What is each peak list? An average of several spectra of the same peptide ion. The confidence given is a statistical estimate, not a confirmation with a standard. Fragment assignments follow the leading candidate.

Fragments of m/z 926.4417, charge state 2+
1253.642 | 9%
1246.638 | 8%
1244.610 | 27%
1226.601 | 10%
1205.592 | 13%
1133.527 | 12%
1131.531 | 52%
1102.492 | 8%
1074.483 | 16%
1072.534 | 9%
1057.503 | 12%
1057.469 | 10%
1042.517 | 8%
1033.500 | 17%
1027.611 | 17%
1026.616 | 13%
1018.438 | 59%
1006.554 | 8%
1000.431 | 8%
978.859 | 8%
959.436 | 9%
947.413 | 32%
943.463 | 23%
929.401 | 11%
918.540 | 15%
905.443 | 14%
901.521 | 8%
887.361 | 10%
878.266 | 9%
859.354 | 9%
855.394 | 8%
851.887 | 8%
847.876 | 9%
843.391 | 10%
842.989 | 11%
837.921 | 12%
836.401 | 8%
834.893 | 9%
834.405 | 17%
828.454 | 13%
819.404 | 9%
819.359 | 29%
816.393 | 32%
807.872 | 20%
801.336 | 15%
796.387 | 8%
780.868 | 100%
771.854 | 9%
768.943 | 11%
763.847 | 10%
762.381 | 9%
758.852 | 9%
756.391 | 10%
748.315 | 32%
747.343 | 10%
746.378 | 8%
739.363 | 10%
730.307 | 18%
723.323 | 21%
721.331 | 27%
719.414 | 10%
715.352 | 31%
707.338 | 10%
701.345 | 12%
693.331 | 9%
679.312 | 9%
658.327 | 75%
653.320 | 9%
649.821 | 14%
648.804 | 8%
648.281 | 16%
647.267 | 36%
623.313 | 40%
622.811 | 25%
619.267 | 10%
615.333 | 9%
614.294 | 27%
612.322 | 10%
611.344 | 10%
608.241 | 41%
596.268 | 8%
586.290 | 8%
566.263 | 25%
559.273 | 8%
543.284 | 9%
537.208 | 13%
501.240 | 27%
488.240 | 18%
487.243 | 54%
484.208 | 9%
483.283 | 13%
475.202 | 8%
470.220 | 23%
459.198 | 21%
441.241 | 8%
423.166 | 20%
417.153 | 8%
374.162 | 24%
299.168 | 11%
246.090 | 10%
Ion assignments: 299.168 (internal-LAN), 374.162 (b(4)), 423.166 (y(4)), 470.220 (b(5)-NH3), 487.243 (b(5)), 488.240 (b(5) isotope), 537.208 (y(5)), 608.241 (y(6)), 647.267 (b(6)), 648.281 (b(6) isotope), 721.331 (y(7)), 730.307 (b(7)-H2O), 748.315 (b(7)), 801.336 (b(8)-H2O), 819.359 (b(8)), 834.405 (y(8)), 905.443 (y(9)), 929.401 (b(9)-H2O), 947.413 (b(9)), 1000.431 (b(10)-H2O), 1018.438 (b(10)), 1033.500 (y(10)), 1131.531 (b(11)), 1205.592 (y(12)), 1226.601 (b(12)-H2O), 1244.610 (b(12))
Peptide candidates:
  ATSNIC[+57.0215]TAQALLANMAAM - 0.99
Mods: carbamidomethylation on C6 | Theoretical neutral mass: 1850.8689 Da | Matched intensity: 37% | Bonds covered: 11 of 17

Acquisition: The specimen is from Zea mays. Fragmentation was done with CID.